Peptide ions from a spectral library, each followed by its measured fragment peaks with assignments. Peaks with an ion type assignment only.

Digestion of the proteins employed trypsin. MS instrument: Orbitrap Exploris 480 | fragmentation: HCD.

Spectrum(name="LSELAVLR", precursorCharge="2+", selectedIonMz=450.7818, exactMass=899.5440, x=[102.06,173.13,175.12,183.11,201.13,288.20,312.16,330.17,387.28,458.31,571.40,700.44,769.47,787.47], abundance=[55,29,36,11,11,21,18,10,14,50,55,74,8,100], annotation=["imm E","a2","y1","b2-H2O","b2","y2","b3-H2O","b3","y3","y4","y5","y6","y7-H2O","y7"])
Confidence: 99%

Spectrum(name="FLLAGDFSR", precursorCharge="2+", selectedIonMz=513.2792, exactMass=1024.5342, x=[112.09,120.08,175.12,199.18,227.18,233.17,261.16,374.25,409.22,581.27,635.28,652.31,748.37,765.39,878.48], abundance=[4,58,29,16,4,64,37,6,14,39,5,76,4,100,8], annotation=["imm R-NH3","imm F","y1","LL-CO internal","LL internal","a2","b2","b3","y3","y5","y6-NH3","y6","y7-NH3","y7","y8"])
Confidence: 99%